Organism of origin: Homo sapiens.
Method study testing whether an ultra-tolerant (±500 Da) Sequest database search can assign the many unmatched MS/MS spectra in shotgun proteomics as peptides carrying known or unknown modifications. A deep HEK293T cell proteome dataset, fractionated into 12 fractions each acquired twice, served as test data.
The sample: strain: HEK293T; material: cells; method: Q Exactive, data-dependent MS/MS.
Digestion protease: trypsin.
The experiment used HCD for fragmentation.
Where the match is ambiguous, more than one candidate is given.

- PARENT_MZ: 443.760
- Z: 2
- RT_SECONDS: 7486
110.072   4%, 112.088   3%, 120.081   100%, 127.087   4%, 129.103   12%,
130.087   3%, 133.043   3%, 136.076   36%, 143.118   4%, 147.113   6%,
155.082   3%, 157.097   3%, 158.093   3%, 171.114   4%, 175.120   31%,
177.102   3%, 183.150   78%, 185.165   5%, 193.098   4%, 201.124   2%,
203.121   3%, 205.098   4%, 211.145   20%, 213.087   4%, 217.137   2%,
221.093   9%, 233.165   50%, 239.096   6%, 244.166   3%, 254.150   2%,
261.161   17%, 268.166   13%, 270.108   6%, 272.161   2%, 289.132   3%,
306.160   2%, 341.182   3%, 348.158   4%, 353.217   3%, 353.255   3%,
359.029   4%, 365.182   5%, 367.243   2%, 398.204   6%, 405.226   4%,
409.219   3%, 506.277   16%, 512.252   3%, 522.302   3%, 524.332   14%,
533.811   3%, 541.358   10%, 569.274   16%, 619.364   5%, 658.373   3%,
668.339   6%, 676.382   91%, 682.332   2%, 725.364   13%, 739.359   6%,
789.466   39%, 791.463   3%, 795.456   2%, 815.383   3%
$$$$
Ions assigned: 175.120 y1; 306.160 y2; 405.226 y3; 506.277 y4; 619.364 y5; 676.382 y6; 789.466 y7; 211.145 b2; 268.166 b3; 158.093 y1-NH3; 289.132 y2-NH3; 658.373 y6-H2O; 183.150 a2; 143.118 internal LG-CO; 171.114 internal LG; 201.124 internal TV; 254.150 internal GLT-H2O; 272.161 internal GLT; 112.088 R-NH3 immonium
Interpretation: PLGLTVMR (confidence 90%)
Modified residues: none; Matched intensity: 45%; Measured neutral mass: 885.505 Da